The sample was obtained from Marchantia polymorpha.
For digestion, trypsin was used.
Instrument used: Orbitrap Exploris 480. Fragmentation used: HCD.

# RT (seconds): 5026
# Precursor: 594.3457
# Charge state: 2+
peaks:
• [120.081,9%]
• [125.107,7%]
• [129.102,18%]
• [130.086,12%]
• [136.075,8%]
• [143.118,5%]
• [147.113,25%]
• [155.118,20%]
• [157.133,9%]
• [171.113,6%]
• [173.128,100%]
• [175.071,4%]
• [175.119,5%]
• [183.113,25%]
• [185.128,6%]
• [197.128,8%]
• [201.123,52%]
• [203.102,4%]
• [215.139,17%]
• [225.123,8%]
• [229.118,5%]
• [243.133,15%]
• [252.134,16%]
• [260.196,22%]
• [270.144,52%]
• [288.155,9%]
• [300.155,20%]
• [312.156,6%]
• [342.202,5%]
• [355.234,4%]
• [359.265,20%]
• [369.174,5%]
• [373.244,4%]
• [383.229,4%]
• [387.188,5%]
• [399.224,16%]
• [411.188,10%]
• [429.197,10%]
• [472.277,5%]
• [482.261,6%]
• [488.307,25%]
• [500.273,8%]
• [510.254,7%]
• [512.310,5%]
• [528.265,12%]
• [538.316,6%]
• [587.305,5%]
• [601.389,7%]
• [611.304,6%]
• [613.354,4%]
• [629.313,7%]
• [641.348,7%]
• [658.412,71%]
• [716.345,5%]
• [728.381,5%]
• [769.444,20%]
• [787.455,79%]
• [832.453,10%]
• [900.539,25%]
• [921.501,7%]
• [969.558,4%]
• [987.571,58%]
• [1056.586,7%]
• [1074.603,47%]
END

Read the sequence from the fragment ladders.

Neutral precursor mass: 1186.677 Da, from m/z 594.3457 at charge 2+.

y ladder from the C-terminus, baseline water + proton = 19.018:
y1 147.113: +128.095 = K
y2 260.196: +113.083 = L/I
y3 359.265: +99.069 = V
y4 488.307: +129.042 = E
y5 601.389: +113.082 = L/I
y6 658.412: +57.023 = G
y7 787.455: +129.043 = E
y8 900.539: +113.084 = L/I
y9 987.571: +87.032 = S
y10 1074.603: +87.032 = S
Subtracting the last y ion from MH+: 113.08 = L/I

The b series is read from the N-terminus and starts from a proton (1.007):
b2 201.123: +200.116 = possibly L/I + S, or T + V
b3 288.155: +87.032 = S
b ion 587.305: +299.150 = possibly L/I + W

Answer: the peptide is LSSLEGIEVLK, with calculated mass 1186.681 Da. Telling L from I takes more than these masses.

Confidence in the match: 99%
Ions assigned: y1 at 147.113, y2 at 260.196, y3 at 359.265, y4 at 488.307, y5 at 601.389, y6 at 658.412, y7 at 787.455, y8 at 900.539, y9 at 987.571, y10 at 1074.603, b2 at 201.123, b3 at 288.155, b6 at 587.305, y1-H2O at 129.102, y1-NH3 at 130.086, y7-H2O at 769.444, y9-H2O at 969.558, y10-H2O at 1056.586, b2-H2O at 183.113, b3-H2O at 270.144, b4-H2O at 383.229, a2 at 173.128, GI-CO internal at 143.118, GI internal at 171.113, SS internal at 175.071, LE-CO internal at 215.139, LE-H2O internal at 225.123, EV internal at 229.118, LE internal at 243.133, LEG internal at 300.155, IEV internal at 342.202, SLEG internal at 387.188, GIEV internal at 399.224, EGIE internal at 429.197